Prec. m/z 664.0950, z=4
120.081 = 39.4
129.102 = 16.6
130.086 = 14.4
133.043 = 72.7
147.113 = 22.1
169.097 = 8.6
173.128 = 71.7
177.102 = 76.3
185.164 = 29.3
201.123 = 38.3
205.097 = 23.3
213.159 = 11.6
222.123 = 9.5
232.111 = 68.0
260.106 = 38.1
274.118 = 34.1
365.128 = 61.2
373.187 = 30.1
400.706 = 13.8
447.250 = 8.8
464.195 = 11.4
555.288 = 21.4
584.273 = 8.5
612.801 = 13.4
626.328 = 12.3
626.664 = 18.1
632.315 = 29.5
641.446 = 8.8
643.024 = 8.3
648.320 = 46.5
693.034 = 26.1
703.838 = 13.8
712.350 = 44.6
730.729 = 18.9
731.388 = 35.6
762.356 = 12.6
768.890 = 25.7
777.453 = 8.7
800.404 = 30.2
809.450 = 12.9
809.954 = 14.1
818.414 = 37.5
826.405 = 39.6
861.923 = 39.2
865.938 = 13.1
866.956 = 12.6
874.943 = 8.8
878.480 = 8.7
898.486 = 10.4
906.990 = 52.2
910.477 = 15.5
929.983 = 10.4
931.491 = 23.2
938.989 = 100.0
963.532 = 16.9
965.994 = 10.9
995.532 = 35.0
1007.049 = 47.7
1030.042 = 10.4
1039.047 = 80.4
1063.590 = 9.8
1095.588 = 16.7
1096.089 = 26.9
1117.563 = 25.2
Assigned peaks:
147.113 → y1 +K
641.446 → y5
809.450 → y13++
866.956 → y14++ +D
910.477 → y15++ +S
938.989 → y16++ +G
626.328 → y16+++
995.532 → y17++ +L
1039.047 → y18++ +S
693.034 → y18+++
1095.588 → y19++ +I
730.729 → y19+++
205.097 → b2 +GF
365.128 → b3 +C(cam)
464.195 → b4 +V
826.405 → b15++
129.102 → y1-H2O
130.086 → y1-NH3
777.453 → y13-CH4SO++
878.480 → y15-CH4SO++
906.990 → y16-CH4SO++
929.983 → y16-H2O++
963.532 → y17-CH4SO++
1007.049 → y18-CH4SO++
1030.042 → y18-H2O++
1063.590 → y19-CH4SO++
177.102 → a2
373.187 → internal C(cam)VI
120.081 → imm. F
133.043 → imm. C(cam)
626.664 → y16+++ isotope
809.954 → y13++ isotope
1096.089 → y19++ isotope
Candidates, best first:
1) GFC(cam)VISLGSDQSIRMVM(ox)DRLPKK: low
2) GFC(cam)VISLGSDQSIRM(ox)VMDRLPKK: low
Protein match: Cleavage and polyadenylation specificity factor subunit 6 (LOC113500207, A0A7E5W943)
Residues: 128-150
Protein's organism: Trichoplusia ni
Neutral mass: 2652.351 Da

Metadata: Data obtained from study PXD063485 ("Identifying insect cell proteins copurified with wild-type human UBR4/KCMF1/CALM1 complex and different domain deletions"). The sample was obtained from Trichoplusia ni. Sample conditions: strain: High Five cells; material: purified recombinant human UBR4/KCMF1/CALM1 complex with copurified insect proteins; extract: HisTrap affinity and size-exclusion purification. Digest: trypsin. Note that the data were acquired on Orbitrap Exploris 480 with HCD fragmentation.